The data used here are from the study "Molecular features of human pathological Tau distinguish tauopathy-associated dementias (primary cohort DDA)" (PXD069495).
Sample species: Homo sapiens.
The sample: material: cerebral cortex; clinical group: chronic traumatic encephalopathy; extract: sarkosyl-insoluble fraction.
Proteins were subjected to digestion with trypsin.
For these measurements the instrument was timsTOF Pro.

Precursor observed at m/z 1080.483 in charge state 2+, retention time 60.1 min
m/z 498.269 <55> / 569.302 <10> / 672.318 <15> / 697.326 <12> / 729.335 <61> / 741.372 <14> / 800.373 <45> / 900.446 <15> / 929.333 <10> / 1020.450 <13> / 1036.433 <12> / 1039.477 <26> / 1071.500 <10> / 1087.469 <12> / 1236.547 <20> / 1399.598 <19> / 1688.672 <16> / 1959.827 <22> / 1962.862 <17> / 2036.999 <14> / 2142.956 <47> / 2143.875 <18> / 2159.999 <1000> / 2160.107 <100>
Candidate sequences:
1) ISTLGDC(pam)YYC(pam)VAGC(pam)PEPR 99%
Chemical formula: C92H142N24O30S3
Calculated mass: 2158.9486 Da
Backbone bonds with an ion: 9 of 17
From protein: Adenylate cyclase type 9 (ADCY9, O60503)
Protein positions: 438-455
Protein's organism: Homo sapiens
Measured neutral mass: 2158.951 Da
Order not fixed by the main ion series: I1-S2, T3-G5, D6-C7, C10-V11, P15-R18
Assigned peaks:
- 729.34: y6
- 498.27: y4
- 800.37: y7
- 1959.83: y16
- 1236.55: y10
- 1399.60: y11
- 1688.67: y13
- 672.32: y5
- 1087.47: b9
- 569.30: b6-H2O